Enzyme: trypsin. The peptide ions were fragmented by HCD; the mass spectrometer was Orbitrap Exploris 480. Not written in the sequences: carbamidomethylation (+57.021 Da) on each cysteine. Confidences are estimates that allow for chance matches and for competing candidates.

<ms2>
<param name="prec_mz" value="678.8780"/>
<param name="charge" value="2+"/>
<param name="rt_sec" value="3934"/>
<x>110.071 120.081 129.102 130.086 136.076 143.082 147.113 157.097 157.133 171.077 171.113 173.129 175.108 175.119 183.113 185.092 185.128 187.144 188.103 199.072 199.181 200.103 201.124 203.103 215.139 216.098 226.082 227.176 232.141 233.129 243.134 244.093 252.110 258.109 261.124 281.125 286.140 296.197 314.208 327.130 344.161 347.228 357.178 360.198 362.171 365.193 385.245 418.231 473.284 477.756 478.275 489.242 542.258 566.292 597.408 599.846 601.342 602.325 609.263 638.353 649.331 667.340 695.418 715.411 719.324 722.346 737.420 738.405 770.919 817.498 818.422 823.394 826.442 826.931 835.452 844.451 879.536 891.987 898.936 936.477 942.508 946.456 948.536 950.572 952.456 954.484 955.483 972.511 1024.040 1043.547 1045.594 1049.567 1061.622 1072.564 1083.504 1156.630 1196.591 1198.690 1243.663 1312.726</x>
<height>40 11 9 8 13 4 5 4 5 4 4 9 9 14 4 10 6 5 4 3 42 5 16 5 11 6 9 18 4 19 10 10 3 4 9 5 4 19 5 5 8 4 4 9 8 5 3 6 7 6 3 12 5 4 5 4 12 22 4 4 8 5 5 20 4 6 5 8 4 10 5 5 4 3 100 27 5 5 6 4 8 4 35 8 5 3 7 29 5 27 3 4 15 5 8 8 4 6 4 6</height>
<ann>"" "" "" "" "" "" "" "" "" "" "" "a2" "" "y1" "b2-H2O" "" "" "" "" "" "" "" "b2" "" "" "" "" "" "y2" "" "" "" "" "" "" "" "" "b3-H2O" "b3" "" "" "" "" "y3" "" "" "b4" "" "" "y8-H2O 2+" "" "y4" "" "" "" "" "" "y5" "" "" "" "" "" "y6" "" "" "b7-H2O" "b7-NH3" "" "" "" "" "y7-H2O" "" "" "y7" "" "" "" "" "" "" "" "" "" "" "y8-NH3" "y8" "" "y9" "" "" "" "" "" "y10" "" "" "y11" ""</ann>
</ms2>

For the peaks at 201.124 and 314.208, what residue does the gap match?
Observed 113.084, residue mass 113.084, matched to leucine or isoleucine (L/I).

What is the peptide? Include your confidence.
{"LSLAQEILEQGR": "99%"}
Apparently also in the isolation window: HSVELTPMGMIVVSEFKK (3+, m/z 678.03): y1 147.11, b5 566.29, y5 638.35, b6 667.34, b9 952.46